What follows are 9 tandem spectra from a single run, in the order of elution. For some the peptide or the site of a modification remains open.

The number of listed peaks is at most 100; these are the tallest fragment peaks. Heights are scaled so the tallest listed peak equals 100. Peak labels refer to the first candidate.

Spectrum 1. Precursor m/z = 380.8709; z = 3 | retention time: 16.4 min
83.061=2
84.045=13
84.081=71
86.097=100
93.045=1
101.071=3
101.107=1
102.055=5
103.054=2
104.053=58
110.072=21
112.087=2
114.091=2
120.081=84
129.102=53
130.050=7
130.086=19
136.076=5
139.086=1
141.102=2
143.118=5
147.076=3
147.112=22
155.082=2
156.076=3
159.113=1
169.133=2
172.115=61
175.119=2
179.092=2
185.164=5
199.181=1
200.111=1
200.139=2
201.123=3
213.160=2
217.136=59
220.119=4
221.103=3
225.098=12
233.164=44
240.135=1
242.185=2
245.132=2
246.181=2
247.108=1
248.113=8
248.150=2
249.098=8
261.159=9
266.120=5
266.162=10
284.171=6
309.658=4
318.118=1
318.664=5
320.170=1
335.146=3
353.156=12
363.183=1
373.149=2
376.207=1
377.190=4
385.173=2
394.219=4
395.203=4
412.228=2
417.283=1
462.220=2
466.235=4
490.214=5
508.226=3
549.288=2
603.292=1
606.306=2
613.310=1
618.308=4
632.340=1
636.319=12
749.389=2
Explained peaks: 147.11 -> y1, 284.17 -> y2, 412.23 -> y3, 549.29 -> y4, 636.32 -> y5, 318.66 -> y5++, 245.13 -> b2, 129.10 -> y1-H2O, 130.09 -> y1-NH3, 266.16 -> y2-H2O, 394.22 -> y3-H2O, 395.20 -> y3-NH3, 618.31 -> y5-H2O, 309.66 -> y5-H2O++, 217.14 -> a2, 201.12 -> internal IS, 225.10 -> internal SH, 233.16 -> internal IF-CO, 261.16 -> internal IF, 335.15 -> internal SHQ-H2O, 353.16 -> internal SHQ, 490.21 -> internal SHQH, 84.05 -> imm. Q-NH3, 84.08 -> imm. K-NH3, 86.10 -> imm. L/I, 101.07 -> imm. Q, 101.11 -> imm. K, 104.05 -> imm. M, 110.07 -> imm. H, 120.08 -> imm. F
Potential peptides:
1) MIFISHQHK (almost certain)

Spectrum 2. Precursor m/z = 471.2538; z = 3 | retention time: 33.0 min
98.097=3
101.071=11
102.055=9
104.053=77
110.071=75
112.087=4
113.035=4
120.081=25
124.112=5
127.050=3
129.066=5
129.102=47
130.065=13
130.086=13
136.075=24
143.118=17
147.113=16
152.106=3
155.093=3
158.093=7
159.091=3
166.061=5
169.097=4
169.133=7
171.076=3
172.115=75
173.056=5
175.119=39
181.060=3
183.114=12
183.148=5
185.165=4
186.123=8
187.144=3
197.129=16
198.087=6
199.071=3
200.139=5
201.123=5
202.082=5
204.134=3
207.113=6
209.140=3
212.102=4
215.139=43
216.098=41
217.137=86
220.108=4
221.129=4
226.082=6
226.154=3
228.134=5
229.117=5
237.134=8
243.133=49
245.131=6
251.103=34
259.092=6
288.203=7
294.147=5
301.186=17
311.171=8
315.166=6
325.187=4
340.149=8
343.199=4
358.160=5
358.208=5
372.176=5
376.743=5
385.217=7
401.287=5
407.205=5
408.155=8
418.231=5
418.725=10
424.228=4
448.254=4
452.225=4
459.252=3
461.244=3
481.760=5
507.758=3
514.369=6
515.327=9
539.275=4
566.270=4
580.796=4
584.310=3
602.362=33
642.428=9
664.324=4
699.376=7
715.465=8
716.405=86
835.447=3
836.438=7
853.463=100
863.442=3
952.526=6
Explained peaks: 175.12 -> y1, 288.20 -> y2, 515.33 -> y4, 602.36 -> y5, 716.41 -> y6, 853.46 -> y7, 952.53 -> y8, 584.31 -> y10++, 245.13 -> b2, 158.09 -> y1-NH3, 385.22 -> y3-NH3, 699.38 -> y6-NH3, 835.45 -> y7-H2O, 836.44 -> y7-NH3, 418.23 -> y7-H2O++, 418.73 -> y7-NH3++, 217.14 -> a2, 183.11 -> internal SL-H2O, 187.14 -> internal LT-CO, 197.13 -> internal LT-H2O, 198.09 -> internal TN-H2O, 200.14 -> internal LN-CO, 201.12 -> internal SL, 202.08 -> internal NS, 209.14 -> internal VH-CO, 215.14 -> internal LT, 216.10 -> internal TN, 228.13 -> internal LN, 237.13 -> internal VH, 315.17 -> internal TNV, 452.23 -> internal TNVH, 104.05 -> imm. M, 110.07 -> imm. H, 112.09 -> imm. R-NH3
Potential peptides:
1) MLTNVHNSLNIR (almost certain)

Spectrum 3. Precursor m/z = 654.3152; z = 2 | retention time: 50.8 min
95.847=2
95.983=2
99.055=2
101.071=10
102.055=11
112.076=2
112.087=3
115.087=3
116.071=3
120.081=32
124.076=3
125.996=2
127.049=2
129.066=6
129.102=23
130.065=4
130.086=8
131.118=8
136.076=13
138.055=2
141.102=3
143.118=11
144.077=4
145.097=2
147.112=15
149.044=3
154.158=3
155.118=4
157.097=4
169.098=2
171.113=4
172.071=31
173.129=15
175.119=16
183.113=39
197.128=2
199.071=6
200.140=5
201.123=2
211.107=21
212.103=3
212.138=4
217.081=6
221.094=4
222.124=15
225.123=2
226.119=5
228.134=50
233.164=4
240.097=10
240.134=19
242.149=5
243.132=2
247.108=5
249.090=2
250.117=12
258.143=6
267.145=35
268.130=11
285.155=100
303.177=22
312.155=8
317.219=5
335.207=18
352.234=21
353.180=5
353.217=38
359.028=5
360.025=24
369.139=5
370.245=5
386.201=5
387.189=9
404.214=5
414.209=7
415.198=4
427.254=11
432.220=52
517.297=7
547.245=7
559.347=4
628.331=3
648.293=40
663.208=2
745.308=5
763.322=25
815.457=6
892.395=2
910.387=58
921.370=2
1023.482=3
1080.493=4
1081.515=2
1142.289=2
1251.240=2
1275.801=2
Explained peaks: 175.12 -> y1, 303.18 -> y3, 432.22 -> y4, 547.25 -> y5, 648.29 -> y6, 763.32 -> y7, 910.39 -> y8, 1023.48 -> y9, 1080.49 -> y10, 228.13 -> b2, 285.16 -> b3, 414.21 -> y4-H2O, 745.31 -> y7-H2O, 211.11 -> b2-NH3, 267.15 -> b3-H2O, 268.13 -> b3-NH3, 200.14 -> a2, 101.07 -> internal GA-CO, 129.07 -> internal GA, 143.12 -> internal GI-CO, 144.08 -> internal NG-CO, 171.11 -> internal GI, 172.07 -> internal NG, 199.07 -> internal DT-H2O, 217.08 -> internal DT, 102.06 -> imm. E, 112.09 -> imm. R-NH3, 120.08 -> imm. F
Potential peptides:
1) INGIFDTDEGAR (almost certain)

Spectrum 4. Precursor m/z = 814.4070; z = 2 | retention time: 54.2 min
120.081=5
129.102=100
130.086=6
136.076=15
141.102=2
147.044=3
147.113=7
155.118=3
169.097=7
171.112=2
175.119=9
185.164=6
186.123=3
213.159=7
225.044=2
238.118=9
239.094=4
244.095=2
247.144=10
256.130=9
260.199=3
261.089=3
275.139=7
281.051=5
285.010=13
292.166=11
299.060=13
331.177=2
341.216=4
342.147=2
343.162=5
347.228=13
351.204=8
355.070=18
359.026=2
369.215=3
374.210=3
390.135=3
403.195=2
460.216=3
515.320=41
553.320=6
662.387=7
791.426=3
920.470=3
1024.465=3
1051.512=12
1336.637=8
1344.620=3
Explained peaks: 147.11 -> y1, 260.20 -> y2, 347.23 -> y3, 515.32 -> y5, 662.39 -> y6, 791.43 -> y7, 920.47 -> y8, 1051.51 -> y9, 1336.64 -> y12, 292.17 -> b2, 129.10 -> y1-H2O, 130.09 -> y1-NH3, 275.14 -> b2-NH3, 331.18 -> b3-H2O, 460.22 -> b4-H2O, 238.12 -> internal PAS-H2O, 256.13 -> internal PAS, 369.22 -> internal PASL, 390.14 -> internal MEE, 403.20 -> internal FPAS, 120.08 -> imm. F, 136.08 -> imm. Y
Potential peptides:
1) YKGEVMEEFPASLK (almost certain)

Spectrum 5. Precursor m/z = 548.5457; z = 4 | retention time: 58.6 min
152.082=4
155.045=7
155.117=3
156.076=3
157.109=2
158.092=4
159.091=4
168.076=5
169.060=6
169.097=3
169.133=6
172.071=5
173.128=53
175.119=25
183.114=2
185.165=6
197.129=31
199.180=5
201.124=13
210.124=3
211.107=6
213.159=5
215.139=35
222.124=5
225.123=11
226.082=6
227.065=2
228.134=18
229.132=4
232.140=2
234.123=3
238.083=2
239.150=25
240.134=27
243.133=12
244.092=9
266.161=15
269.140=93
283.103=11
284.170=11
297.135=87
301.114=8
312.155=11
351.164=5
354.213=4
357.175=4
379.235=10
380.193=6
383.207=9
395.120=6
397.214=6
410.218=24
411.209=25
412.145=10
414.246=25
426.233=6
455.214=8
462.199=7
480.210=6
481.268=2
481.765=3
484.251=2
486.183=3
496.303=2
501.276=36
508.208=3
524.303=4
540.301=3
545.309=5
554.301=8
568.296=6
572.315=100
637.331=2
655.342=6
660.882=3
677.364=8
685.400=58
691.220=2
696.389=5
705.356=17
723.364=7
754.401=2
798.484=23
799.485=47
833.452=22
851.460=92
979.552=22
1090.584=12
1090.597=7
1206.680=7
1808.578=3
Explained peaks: 284.17 -> y2, 655.34 -> y5, 754.40 -> y6, 851.46 -> y7, 426.23 -> y7++, 979.55 -> y8, 1206.68 -> y10, 243.13 -> b2, 266.16 -> y2-H2O, 637.33 -> y5-H2O, 481.77 -> y8-NH3++, 1090.58 -> y9-NH3, 545.31 -> y9-H2O++, 225.12 -> b2-H2O, 312.16 -> b3-H2O, 215.14 -> a2, 283.10 -> internal EGN-H2O, 301.11 -> internal EGN, 354.21 -> internal QKP, 357.18 -> internal NEL, 380.19 -> internal ELH, 455.21 -> internal PVEE, 568.30 -> internal PVEEL, 705.36 -> internal PVEELH
Potential peptides:
1) ELSLEGNELVQKPVEELHK (almost certain)

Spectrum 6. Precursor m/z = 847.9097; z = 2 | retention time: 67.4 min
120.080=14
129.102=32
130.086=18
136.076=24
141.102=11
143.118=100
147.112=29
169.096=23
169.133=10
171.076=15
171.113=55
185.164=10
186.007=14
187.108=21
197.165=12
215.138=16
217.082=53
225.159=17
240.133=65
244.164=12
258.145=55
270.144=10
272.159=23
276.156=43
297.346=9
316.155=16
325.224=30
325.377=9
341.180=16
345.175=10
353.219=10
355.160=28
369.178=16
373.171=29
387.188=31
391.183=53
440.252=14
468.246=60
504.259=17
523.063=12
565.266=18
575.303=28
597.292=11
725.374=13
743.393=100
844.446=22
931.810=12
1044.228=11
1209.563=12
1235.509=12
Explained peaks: 147.11 -> y1, 276.16 -> y2, 391.18 -> y3, 575.30 -> y5, 743.39 -> y7, 844.45 -> y8, 1209.56 -> y11, 171.11 -> b2, 272.16 -> b3, 387.19 -> b4, 129.10 -> y1-H2O, 130.09 -> y1-NH3, 258.15 -> y2-H2O, 373.17 -> y3-H2O, 369.18 -> b4-H2O, 468.25 -> b5-H2O, 143.12 -> a2, 244.16 -> a3, 141.10 -> internal PA-CO, 169.10 -> internal PA, 215.14 -> internal IT, 217.08 -> internal TD, 240.13 -> internal PAA, 270.14 -> internal TPA, 341.18 -> internal TPAA, 353.22 -> internal PAAI, 597.29 -> internal PAAIDE, 136.08 -> imm. Y
Potential peptides:
1) GITDVDSYTPAAIDEK (almost certain)

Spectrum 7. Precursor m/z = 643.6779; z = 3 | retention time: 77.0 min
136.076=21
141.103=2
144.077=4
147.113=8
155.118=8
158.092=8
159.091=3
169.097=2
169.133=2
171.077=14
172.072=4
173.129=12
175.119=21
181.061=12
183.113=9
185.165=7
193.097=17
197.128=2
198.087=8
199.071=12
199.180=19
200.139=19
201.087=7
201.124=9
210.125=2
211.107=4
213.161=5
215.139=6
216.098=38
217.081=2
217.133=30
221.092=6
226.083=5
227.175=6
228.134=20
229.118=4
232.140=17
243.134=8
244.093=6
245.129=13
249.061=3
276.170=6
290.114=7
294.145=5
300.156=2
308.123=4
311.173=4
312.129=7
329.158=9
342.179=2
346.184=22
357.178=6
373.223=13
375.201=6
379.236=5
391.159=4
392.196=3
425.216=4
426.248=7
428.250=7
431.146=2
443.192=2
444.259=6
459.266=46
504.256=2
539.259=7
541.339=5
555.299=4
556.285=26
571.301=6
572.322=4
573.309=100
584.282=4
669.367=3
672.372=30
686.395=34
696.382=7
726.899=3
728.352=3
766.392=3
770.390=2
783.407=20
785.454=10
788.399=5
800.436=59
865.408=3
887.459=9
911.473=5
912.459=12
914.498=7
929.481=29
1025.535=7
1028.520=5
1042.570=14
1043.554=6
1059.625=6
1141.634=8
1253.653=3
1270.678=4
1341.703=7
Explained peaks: 175.12 -> y1, 232.14 -> y2, 346.18 -> y3, 459.27 -> y4, 573.31 -> y5, 686.40 -> y6, 800.44 -> y7, 929.48 -> y8, 1042.57 -> y9, 1141.63 -> y10, 1270.68 -> y11, 1341.70 -> y12, 914.50 -> y16++, 216.10 -> b2, 788.40 -> b7, 887.46 -> b8, 158.09 -> y1-NH3, 329.16 -> y3-NH3, 556.29 -> y5-NH3, 669.37 -> y6-NH3, 783.41 -> y7-NH3, 911.47 -> y8-H2O, 912.46 -> y8-NH3, 1025.54 -> y9-NH3, 1253.65 -> y11-NH3, 726.90 -> y13-NH3++, 198.09 -> b2-H2O, 199.07 -> b2-NH3, 443.19 -> b4-NH3, 770.39 -> b7-H2O, 144.08 -> internal NG-CO, 172.07 -> internal NG, 185.17 -> internal VL-CO, 200.14 -> internal KA, 201.09 -> internal AE, 201.12 -> internal EV-CO, 211.11 -> internal EV-H2O, 213.16 -> internal VL, 215.14 -> internal LE-CO, 217.13 -> internal PF-CO, 226.08 -> internal EN-H2O, 228.13 -> internal NL, 229.12 -> internal EV, 243.13 -> internal LE, 244.09 -> internal EN, 245.13 -> internal PF, 276.17 -> internal FK, 300.16 -> internal AEV, 342.18 -> internal NLN, 357.18 -> internal LEN, 373.22 -> internal PFK, 428.25 -> internal KAEV, 444.26 -> internal PFKA, 672.37 -> internal PFKAEV
Potential peptides:
1) TNPFKAEVLENLNLNGR (more likely than not)
2) TNPFKAEVLENINLNGR (less likely)
I/L variants: identical fragment masses.

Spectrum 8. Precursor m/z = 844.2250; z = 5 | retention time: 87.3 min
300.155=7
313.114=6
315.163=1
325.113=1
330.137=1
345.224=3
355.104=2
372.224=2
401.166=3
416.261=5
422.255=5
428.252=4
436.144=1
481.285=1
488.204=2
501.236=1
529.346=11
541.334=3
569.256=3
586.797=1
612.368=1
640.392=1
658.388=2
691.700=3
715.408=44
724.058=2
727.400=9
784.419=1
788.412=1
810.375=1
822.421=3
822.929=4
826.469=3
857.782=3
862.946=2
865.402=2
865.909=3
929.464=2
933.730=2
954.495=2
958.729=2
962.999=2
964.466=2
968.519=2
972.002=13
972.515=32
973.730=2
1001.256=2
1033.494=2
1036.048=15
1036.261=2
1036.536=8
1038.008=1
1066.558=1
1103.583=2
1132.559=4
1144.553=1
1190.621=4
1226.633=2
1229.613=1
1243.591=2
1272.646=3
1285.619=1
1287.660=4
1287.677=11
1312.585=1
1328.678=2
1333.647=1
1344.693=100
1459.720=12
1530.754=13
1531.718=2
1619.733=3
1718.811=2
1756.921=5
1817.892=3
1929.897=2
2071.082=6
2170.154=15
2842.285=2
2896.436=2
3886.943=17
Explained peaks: 345.22 -> y3, 416.26 -> y4, 529.35 -> y5, 658.39 -> y6, 715.41 -> y7, 422.26 -> y8++, 1103.58 -> y10, 1190.62 -> y11, 1287.68 -> y12, 1344.69 -> y13, 1459.72 -> y14, 1530.75 -> y15, 822.42 -> y16++, 1756.92 -> y17, 972.00 -> y19++, 2071.08 -> y20, 1036.05 -> y20++, 2170.15 -> y21, 724.06 -> y21+++, 330.14 -> b3, 488.20 -> b5, 826.47 -> y8-NH3, 963.00 -> y19-H2O++, 313.11 -> b3-NH3, 300.16 -> internal GEI, 401.17 -> internal VGDE, 428.25 -> internal KGEI, 822.93 -> y16++ 13C
Potential peptides:
1) SNQGTCYNQRPIVSVGDEVVKGEILADGPSMEKGELALGR (highly likely)

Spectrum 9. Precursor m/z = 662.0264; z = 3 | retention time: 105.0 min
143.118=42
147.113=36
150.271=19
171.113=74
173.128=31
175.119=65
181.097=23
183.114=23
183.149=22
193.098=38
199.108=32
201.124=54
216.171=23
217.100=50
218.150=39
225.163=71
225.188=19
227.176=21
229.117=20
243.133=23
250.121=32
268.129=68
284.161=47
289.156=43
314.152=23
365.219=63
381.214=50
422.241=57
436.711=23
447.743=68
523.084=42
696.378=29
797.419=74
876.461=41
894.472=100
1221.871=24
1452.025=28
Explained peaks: 147.11 -> y1, 218.15 -> y2, 365.22 -> y3, 183.11 -> y3++, 696.38 -> y6, 797.42 -> y7, 894.47 -> y8, 447.74 -> y8++, 217.10 -> b2, 201.12 -> y2-NH3, 876.46 -> y8-H2O
Potential peptides:
1) LCTVGLGYIGLPTSIMFAK (highly likely)

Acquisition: Sample: Priestia megaterium NBRC 15308 = ATCC 14581. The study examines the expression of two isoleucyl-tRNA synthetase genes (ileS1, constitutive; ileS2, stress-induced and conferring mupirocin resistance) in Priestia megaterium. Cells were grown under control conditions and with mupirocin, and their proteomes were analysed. Protease: trypsin. Mass spectrometer used: Q Exactive.